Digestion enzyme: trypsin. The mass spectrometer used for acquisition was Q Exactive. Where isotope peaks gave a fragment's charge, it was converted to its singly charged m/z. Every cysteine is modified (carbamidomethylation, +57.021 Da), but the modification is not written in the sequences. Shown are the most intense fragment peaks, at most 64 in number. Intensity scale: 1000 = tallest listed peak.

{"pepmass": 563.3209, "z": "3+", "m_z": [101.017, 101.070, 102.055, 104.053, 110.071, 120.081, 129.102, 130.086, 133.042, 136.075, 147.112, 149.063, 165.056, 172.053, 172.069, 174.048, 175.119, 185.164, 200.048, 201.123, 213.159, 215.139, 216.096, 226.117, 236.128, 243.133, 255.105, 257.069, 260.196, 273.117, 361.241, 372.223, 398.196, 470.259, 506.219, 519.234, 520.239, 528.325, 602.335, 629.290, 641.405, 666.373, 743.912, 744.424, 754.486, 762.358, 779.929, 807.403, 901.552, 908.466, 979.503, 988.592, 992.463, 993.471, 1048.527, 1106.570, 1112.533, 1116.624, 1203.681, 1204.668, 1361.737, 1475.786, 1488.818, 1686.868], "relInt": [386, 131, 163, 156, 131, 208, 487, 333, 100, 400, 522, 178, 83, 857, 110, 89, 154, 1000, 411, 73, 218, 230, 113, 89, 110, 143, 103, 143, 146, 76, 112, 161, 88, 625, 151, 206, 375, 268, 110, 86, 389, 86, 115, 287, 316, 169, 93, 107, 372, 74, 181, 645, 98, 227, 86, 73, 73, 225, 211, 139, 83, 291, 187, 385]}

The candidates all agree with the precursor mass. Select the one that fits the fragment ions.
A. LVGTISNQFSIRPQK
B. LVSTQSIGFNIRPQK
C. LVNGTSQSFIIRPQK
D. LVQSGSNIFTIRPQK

C; LVNGTSQSFIIRPQK.

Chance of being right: 99%
Ions assigned: 101.070 is imm. Q, 120.081 is imm. F, 129.102 is y1-H2O, 130.086 is y1-NH3, 147.112 is y1, 185.164 is a2, 213.159 is b2, 255.105 is int NGT-H2O, 273.117 is int NGT, 372.223 is y3, 528.325 is y4, 602.335 is y10++, 641.405 is y5, 754.486 is y6, 901.552 is y7, 988.592 is y8, 1203.681 is y10, 1361.737 is y12, 1475.786 is y13